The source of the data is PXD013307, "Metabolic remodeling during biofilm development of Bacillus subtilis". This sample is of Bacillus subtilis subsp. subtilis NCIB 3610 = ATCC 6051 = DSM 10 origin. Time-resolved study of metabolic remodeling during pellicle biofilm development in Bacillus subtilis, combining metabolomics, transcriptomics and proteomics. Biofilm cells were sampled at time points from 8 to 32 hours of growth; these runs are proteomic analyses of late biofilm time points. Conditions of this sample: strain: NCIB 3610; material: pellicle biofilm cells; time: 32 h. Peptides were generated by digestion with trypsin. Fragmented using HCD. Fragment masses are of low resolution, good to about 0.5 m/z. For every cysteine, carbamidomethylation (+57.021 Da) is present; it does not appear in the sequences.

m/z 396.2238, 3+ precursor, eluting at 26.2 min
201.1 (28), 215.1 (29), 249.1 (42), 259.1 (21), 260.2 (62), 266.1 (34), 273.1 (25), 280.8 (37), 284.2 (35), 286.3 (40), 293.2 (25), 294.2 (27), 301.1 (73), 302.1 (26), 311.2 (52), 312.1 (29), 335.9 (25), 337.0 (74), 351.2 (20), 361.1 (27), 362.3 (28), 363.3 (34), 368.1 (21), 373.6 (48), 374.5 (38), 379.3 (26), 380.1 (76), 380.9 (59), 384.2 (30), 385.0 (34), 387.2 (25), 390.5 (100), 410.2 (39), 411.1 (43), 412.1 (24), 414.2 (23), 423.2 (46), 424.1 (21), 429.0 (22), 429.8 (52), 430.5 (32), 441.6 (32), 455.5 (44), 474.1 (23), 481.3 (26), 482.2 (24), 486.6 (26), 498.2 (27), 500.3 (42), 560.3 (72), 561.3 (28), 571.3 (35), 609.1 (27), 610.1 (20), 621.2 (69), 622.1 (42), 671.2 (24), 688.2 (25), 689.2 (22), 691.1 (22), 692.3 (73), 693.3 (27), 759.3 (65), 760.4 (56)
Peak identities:
260.2  y2
423.2  y3
560.3  y4
688.2  y5
759.3  y6
380.1  y6++
429.8  y7++
486.6  y8++
301.1  a3
390.5  prec-H2O+++
561.3  y4 M+1
Peptide call: QSIVAQHYIK, 0.99
PTMs: none; Molecular formula: C54H87N15O15; Explained intensity: 26%; Backbone bonds with an ion: 7 of 9; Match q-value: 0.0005; Source protein: Regulatory protein RapK (rapK, O34930); Residues: 149-158; Protein's organism: Bacillus subtilis